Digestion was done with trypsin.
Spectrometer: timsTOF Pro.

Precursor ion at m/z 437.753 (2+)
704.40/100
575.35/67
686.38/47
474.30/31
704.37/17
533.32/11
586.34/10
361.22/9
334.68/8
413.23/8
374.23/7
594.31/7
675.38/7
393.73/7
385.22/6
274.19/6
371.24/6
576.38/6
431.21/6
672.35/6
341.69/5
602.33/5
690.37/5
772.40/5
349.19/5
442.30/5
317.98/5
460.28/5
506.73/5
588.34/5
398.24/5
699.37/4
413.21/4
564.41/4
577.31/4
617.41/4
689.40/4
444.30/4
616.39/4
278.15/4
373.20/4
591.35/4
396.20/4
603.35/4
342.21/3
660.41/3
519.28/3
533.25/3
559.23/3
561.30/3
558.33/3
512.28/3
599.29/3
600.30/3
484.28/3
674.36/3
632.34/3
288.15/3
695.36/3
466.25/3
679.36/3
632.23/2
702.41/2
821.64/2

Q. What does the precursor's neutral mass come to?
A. 873.491 Da = 2 × (m/z − 1.00728).

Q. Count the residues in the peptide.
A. The peptide has 8 residues.

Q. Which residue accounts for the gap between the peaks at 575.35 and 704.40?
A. Here the gap is 129.05, a match for glutamate (E) with its residue mass of 129.04.

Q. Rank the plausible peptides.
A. GLETLSVR (near certain, 99%)

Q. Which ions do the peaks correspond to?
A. 704.40 is y6, 575.35 is y5, 686.38 is y6-H2O, 474.30 is y4, 361.22 is y3, 274.19 is y2, 558.33 is y5-NH3

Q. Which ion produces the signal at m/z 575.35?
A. The m/z 575.35 peak is y5, meaning the last 5 residues (TLSVR), charge 1+.

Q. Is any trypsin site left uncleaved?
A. None.

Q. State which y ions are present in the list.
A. y2, y3, y4, y5 and y6.